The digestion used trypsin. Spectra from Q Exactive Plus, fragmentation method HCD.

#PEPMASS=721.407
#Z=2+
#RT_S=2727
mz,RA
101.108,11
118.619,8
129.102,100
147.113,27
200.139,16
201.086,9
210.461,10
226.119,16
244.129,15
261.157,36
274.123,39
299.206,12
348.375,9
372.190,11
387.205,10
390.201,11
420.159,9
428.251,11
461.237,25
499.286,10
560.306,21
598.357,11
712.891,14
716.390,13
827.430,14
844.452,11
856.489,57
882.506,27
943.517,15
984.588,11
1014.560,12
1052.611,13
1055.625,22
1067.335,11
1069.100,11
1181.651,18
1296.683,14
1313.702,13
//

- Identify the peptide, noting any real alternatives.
  KGIEAVQGVVAENK
Assignment confidence: very high

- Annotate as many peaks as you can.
    147.113 y1 +K
  261.157 y2 +N
  390.201 y3 +E
  461.237 y4 +A
  560.306 y5 +V
  716.390 y7 +GV
  844.452 y8 +Q
  943.517 y9 +V
  1014.560 y10 +A
  1313.702 y13 +GIE
  299.206 b3 +KGI
  428.251 b4 +E
  499.286 b5 +A
  598.357 b6 +V
  882.506 b9 +QGV
  1052.611 b11 +VA
  1181.651 b12 +E
  129.102 y1-H2O
  244.129 y2-NH3
  372.190 y3-H2O
  827.430 y8-NH3
  1296.683 y13-NH3
  101.108 a1
  712.891 precursor-NH3++
  201.086 int. EA

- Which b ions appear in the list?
  b3, b4, b5, b6, b9, b11 and b12.

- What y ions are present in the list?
  y1, y2, y3, y4, y5, y7, y8, y9, y10 and y13.